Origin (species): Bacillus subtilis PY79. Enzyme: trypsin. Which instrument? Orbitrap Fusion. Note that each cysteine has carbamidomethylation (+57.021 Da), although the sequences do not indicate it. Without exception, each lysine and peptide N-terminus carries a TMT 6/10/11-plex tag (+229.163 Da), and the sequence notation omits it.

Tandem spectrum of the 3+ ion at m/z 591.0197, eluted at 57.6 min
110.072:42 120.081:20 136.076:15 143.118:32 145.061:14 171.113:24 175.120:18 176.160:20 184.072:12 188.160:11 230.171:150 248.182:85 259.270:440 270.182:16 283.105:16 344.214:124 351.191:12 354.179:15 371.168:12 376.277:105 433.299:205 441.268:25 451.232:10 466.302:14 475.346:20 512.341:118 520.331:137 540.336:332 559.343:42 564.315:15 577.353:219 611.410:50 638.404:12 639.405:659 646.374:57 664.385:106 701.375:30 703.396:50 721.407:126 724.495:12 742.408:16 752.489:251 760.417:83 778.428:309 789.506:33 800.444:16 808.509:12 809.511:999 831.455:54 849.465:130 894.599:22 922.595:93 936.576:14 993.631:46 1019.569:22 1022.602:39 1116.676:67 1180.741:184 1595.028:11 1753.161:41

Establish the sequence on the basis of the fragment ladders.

The precursor at m/z 591.0197, charge 3+, has a neutral mass of 1770.037 Da.

From the C-terminus, the y series, with water plus one proton (19.018) as its origin:
y1 376.277: +357.259 = K(+229.16)
y2 433.299: +57.022 = G
y3 520.331: +87.032 = S
y4 577.353: +57.022 = G
y5 664.385: +87.032 = S
y6 721.407: +57.022 = G
y7 778.428: +57.021 = G
y8 849.465: +71.037 = A
y10 1019.569: +170.104 = a gap, perhaps A + V, or G + L/I
The whole peptide (MH+) lies 751.48 above the last y ion, matching an unresolved gap

b series, N-terminal residue first, counted from a proton (1.007):
b1 344.214: +343.207 = N with the terminal +229.16
b2 441.268: +97.054 = P
b3 540.336: +99.068 = V
b4 639.405: +99.069 = V
b5 752.489: +113.084 = L/I
b6 809.511: +57.022 = G
b7 922.595: +113.084 = L/I
b8 993.631: +71.036 = A

NPVVIGIAGGSGSGK is the matched peptide, and its calculated mass is 1770.041 Da. Caveat: nothing in these steps tells L from I.

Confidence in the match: firm, 99%
Assigned peaks: 376.28 y1, 433.30 y2, 520.33 y3, 577.35 y4, 664.39 y5, 721.41 y6, 778.43 y7, 849.47 y8, 1019.57 y10, 344.21 b1, 441.27 b2, 540.34 b3, 639.41 b4, 752.49 b5, 809.51 b6, 922.60 b7, 993.63 b8, 559.34 y4-H2O, 646.37 y5-H2O, 703.40 y6-H2O, 760.42 y7-H2O, 831.46 y8-H2O, 512.34 a3, 611.41 a4, 724.50 a5, 894.60 a7, 143.12 int(IG-CO), 145.06 int(GS), 171.11 int(IG), 270.18 int(VIG), 466.30 int(PVVIG), 230.17 whole tag